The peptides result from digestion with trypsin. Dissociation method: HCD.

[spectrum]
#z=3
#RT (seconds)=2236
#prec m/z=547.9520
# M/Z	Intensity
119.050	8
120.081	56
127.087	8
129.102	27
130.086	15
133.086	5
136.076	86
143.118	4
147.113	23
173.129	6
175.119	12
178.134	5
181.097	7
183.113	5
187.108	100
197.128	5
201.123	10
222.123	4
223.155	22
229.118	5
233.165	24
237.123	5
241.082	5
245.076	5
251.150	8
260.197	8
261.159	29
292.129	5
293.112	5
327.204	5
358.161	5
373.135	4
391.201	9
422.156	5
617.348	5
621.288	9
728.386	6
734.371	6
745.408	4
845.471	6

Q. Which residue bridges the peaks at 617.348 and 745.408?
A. The residue matching the gap of 128.060 is glutamine (Q), residue mass 128.059.

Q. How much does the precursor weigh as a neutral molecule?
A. 1640.834 Da, from (m/z − 1.00728) × 3.

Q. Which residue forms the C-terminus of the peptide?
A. The residue is lysine (K).

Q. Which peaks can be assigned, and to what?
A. {"y1": 147.11, "y2": 260.20, "y5": 617.35, "y6": 745.41, "b5": 621.29, "b6": 734.37, "y1-H2O": 129.10, "y1-NH3": 130.09, "y6-NH3": 728.39, "b2-NH3": 183.11, "internal-EDL": 358.16, "internal-QED": 373.14, "internal-YEE": 422.16, "Y immonium": 136.08}

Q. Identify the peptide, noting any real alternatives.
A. KAYEEIYQEDLIK (secure)